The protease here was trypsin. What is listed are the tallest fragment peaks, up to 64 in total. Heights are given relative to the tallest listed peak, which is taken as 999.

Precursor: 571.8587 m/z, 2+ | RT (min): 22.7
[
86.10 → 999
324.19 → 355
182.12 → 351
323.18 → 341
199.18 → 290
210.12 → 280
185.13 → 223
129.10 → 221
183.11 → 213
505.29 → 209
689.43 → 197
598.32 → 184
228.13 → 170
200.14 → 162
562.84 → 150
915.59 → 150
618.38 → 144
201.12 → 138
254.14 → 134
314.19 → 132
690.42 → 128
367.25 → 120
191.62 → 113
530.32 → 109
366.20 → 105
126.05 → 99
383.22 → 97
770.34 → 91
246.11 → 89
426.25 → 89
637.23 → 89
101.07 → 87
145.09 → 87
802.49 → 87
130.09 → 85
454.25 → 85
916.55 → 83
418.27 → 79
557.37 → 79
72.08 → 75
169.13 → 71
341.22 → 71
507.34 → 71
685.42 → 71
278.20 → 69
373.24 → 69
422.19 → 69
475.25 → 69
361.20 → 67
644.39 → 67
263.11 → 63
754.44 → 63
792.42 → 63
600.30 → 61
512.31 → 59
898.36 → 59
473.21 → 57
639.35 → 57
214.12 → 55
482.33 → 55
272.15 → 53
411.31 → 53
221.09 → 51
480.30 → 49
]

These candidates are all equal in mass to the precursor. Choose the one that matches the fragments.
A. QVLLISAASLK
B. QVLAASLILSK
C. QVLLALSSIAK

C, peptide QVLLALSSIAK. Series b and y, matched ions: 6 for A, 4 for B and 8 for C.

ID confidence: 99%
Annotated peaks: 86.10: immonium L/I; 324.19: b3-NH3; 210.12: b2-H2O; 185.13: internal LA; 129.10: y1-H2O; 505.29: y5; 689.43: y7; 228.13: b2; 200.14: a2; 562.84: p-H2O^2+; 915.59: y9; 618.38: y6; 201.12: y2-NH3; 101.07: a1; 802.49: y8; 130.09: y1-NH3; 418.27: y4; 341.22: b3; 507.34: b5-H2O